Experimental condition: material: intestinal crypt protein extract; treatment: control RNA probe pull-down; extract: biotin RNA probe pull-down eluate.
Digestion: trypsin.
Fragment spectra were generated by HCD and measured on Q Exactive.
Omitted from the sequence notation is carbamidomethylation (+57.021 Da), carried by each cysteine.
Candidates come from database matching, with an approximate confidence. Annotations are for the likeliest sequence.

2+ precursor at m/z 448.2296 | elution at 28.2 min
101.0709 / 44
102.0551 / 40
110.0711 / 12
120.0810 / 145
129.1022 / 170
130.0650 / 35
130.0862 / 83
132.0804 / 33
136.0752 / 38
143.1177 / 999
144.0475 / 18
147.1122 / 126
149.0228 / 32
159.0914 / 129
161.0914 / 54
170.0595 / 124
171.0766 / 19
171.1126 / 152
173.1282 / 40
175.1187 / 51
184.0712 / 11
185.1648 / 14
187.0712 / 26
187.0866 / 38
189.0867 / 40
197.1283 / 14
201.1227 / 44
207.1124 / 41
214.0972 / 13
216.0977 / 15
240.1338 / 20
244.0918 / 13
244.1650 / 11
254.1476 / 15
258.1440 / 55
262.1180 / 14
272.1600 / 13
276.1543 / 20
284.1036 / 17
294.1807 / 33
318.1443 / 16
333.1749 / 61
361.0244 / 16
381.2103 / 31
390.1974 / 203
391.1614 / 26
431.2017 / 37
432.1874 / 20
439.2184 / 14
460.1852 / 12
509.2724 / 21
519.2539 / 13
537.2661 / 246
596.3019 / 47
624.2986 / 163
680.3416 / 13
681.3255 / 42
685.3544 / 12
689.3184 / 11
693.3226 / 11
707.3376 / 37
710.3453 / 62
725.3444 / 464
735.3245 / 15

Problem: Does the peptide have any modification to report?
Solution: Negative.

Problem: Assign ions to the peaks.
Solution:
* 147.11 = y1+ +K
* 276.15 = y2+ +E
* 333.17 = y3+ +G
* 390.20 = y4+ +G
* 537.27 = y5+ +F
* 624.30 = y6+ +S
* 725.34 = y7+ +T
* 171.11 = b2+ +GI
* 272.16 = b3+ +T
* 129.10 = y1-H2O+
* 130.09 = y1-NH3+
* 258.14 = y2-H2O+
* 187.09 = y4-NH3++
* 519.25 = y5-H2O+
* 707.34 = y7-H2O+
* 254.15 = b3-H2O+
* 143.12 = a2+
* 244.17 = a3+
* 439.22 = parent-H2O++
* 161.09 = int. TS-CO
* 171.08 = int. TS-H2O
* 187.07 = int. GE
* 189.09 = int. TS
* 244.09 = int. GGE
* 262.12 = int. FGG
* 391.16 = int. FGGE
* 102.06 = imm(E)
* 120.08 = imm(F)

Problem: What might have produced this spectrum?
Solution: GITSFGGEK (0.99)

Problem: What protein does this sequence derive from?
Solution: Granzyme A (Gzma, P11032), residues 223 to 231.

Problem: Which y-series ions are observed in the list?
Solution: y1, y2, y3, y4, y5, y6 and y7.

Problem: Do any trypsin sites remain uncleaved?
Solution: Count: 0.